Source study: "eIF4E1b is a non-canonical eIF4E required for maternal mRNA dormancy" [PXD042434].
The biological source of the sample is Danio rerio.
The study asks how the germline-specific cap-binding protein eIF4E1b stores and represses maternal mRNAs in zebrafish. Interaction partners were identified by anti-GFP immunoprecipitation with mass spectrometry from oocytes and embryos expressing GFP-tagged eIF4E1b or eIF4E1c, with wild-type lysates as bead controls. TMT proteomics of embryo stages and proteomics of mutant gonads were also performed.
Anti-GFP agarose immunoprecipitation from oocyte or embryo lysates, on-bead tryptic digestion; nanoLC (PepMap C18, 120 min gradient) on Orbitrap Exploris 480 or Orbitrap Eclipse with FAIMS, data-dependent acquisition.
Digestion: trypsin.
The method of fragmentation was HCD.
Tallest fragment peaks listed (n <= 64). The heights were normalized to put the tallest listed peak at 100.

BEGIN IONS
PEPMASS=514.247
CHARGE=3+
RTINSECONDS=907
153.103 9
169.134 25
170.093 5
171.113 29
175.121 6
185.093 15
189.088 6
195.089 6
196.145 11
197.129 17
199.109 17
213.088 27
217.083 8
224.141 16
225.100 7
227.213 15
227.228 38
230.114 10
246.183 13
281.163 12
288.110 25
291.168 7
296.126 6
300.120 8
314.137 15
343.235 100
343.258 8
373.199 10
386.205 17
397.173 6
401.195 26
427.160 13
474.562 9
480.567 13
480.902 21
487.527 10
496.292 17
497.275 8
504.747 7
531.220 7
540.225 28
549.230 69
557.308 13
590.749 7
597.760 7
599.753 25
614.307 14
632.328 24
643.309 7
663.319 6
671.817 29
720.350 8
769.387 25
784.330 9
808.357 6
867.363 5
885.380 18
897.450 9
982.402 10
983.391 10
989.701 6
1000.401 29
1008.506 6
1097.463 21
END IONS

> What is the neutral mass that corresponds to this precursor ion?
1539.719 Da, i.e. (m/z − 1.00728) × 3.

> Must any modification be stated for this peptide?
No.

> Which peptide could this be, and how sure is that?
TPDTTQQHSSDPVK, 99%

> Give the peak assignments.
171.113 = a2, 199.109 = b2, 246.183 = y2, 296.126 = b3-H2O, 300.120 = internal-SDP, 314.137 = b3, 343.235 = y3, 397.173 = b4-H2O, 427.160 = internal-HSSD, 480.567 = y13+++, 480.902 = y13+++ M+1, 504.747 = y9-NH3++, 590.749 = b11-H2O++, 599.753 = b11++, 614.307 = y11++, 632.328 = y6, 671.817 = y12++, 720.350 = y13++, 769.387 = y7, 897.450 = y8